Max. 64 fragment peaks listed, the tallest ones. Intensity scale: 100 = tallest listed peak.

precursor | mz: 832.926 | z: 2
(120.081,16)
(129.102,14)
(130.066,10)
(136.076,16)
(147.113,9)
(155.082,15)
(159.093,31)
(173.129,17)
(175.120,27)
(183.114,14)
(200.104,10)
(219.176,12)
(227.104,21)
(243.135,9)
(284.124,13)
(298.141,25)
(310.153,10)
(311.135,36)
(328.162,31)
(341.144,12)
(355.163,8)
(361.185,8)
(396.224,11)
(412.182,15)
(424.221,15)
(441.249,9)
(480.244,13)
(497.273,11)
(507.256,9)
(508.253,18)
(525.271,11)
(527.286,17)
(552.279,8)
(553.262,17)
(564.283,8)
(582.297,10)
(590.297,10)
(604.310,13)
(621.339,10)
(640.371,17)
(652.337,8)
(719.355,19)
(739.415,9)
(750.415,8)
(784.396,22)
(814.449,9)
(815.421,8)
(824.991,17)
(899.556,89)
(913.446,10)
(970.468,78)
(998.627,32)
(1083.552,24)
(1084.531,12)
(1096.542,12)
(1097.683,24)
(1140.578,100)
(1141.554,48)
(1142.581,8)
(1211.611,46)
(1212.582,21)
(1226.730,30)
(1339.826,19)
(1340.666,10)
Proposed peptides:
1. LGGPEAGLGEYLFE(+57.02)R	90%
Modifications: carbamidomethylation on E14
Formula: C75H113N19O24
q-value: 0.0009
Protein match: Ferritin light chain (FTL, P02792)
Residues: 155-169
Order not shown by the fragments: L1-G3
Fragment matches: 175.120 y(1), 361.185 y(2), 508.253 y(3), 621.339 y(4), 784.396 y(5), 913.446 y(6), 970.468 y(7), 1083.552 y(8), 1140.578 y(9), 1211.611 y(10), 1340.666 y(11), 719.355 y(12) 2+, 525.271 b(6), 582.297 b(7), 604.310 y(4)-NH3, 507.256 b(6)-H2O, 564.283 b(7)-H2O, 497.273 a(6), 284.124 int GPE, 298.141 int PEA, 355.163 int GPEA, 120.081 F immonium, 136.076 Y immonium

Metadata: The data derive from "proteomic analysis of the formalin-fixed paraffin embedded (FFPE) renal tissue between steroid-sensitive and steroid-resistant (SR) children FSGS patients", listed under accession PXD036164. Species of origin: Homo sapiens. Conditions of this sample: material: kidney biopsy, formalin-fixed paraffin-embedded; clinical group: focal segmental glomerulosclerosis (children). The digestion used trypsin. Recorded with HCD fragmentation (instrument: Q Exactive HF).